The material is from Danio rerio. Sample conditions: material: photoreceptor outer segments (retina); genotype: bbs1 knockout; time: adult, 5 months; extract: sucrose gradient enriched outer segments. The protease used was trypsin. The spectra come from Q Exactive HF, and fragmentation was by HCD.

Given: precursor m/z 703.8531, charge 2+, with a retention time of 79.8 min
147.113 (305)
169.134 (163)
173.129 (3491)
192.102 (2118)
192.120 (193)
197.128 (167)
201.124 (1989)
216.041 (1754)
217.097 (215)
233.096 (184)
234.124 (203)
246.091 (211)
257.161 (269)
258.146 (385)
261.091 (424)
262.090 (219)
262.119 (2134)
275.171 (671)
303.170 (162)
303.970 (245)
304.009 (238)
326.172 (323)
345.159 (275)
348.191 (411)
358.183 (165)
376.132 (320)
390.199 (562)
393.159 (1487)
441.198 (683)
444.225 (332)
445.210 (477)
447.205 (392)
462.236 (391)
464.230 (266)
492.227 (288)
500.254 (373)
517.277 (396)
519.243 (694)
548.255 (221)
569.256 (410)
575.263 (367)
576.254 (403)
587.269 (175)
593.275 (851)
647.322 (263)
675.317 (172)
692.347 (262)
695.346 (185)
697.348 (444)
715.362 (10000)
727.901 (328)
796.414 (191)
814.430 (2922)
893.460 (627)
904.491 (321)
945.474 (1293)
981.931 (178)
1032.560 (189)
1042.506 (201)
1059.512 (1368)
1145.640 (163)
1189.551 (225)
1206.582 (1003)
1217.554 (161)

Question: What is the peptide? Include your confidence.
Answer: SIFNMVPVEDQK - 99%

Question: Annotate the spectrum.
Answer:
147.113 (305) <y1>
169.134 (163) <VP-28 internal>
173.129 (3491) <a2>
192.102 (2118) <?>
192.120 (193) <?>
197.128 (167) <VP internal>
201.124 (1989) <b2>
216.041 (1754) <?>
217.097 (215) <?>
233.096 (184) <?>
234.124 (203) <FN-28 internal>
246.091 (211) <NM internal>
257.161 (269) <y2-18>
258.146 (385) <y2-17>
261.091 (424) <?>
262.090 (219) <?>
262.119 (2134) <FN internal>
275.171 (671) <y2>
303.170 (162) <?>
303.970 (245) <?>
304.009 (238) <?>
326.172 (323) <PVE internal>
345.159 (275) <NMV internal>
348.191 (411) <b3>
358.183 (165) <y6^2>
376.132 (320) <?>
390.199 (562) <y3>
393.159 (1487) <FNM internal>
441.198 (683) <PVED internal>
444.225 (332) <b4-18>
445.210 (477) <b4-17>
447.205 (392) <?>
462.236 (391) <b4>
464.230 (266) <y8-18^2>
492.227 (288) <FNMV internal>
500.254 (373) <?>
517.277 (396) <?>
519.243 (694) <y4>
548.255 (221) <?>
569.256 (410) <PVEDQ internal>
575.263 (367) <b5-18>
576.254 (403) <b5-17>
587.269 (175) <?>
593.275 (851) <b5>
647.322 (263) <?>
675.317 (172) <b6-17>
692.347 (262) <b6>
695.346 (185) <p-17^2>
697.348 (444) <y6-18>
715.362 (10000) <y6>
727.901 (328) <?>
796.414 (191) <y7-18>
814.430 (2922) <y7>
893.460 (627) <?>
904.491 (321) <?>
945.474 (1293) <y8>
981.931 (178) <?>
1032.560 (189) <?>
1042.506 (201) <?>
1059.512 (1368) <y9>
1145.640 (163) <?>
1189.551 (225) <y10-17>
1206.582 (1003) <y10>
1217.554 (161) <?>

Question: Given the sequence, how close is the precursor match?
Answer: Theoretical m/z 703.8529; mass error +0.4 ppm.

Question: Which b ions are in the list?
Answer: b2, b3, b4, b5 and b6.